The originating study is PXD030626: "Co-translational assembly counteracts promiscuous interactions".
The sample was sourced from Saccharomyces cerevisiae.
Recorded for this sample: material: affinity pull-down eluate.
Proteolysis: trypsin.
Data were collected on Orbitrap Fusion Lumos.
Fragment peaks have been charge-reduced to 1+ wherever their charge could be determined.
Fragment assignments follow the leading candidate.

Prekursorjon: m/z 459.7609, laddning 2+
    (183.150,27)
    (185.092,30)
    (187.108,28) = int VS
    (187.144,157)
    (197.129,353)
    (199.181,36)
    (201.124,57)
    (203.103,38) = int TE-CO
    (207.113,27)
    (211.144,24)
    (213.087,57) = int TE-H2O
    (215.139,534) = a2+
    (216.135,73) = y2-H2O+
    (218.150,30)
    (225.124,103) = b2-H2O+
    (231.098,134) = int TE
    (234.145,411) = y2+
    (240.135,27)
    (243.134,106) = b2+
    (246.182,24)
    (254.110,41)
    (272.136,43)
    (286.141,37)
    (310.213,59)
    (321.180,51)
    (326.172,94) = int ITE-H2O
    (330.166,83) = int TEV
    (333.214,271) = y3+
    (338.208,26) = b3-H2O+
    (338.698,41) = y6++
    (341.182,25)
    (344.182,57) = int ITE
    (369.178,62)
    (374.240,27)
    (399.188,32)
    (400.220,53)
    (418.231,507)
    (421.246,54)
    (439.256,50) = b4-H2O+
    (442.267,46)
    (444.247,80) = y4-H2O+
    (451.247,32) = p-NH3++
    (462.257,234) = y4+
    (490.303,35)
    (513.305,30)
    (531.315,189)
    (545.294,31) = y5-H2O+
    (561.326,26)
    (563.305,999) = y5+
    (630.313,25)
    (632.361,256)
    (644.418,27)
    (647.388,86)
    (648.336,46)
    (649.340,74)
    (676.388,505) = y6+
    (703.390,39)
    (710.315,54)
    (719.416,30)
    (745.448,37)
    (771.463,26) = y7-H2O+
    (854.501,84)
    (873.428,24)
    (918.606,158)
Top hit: ELITEVSK (prob. 0.99)
Mods: none; Elemental formula: C40H71N9O15; Matched intensity: 57%; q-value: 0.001; Neutral mass: 917.507 Da; Residues whose order the peaks leave open: E1-L2, S7-K8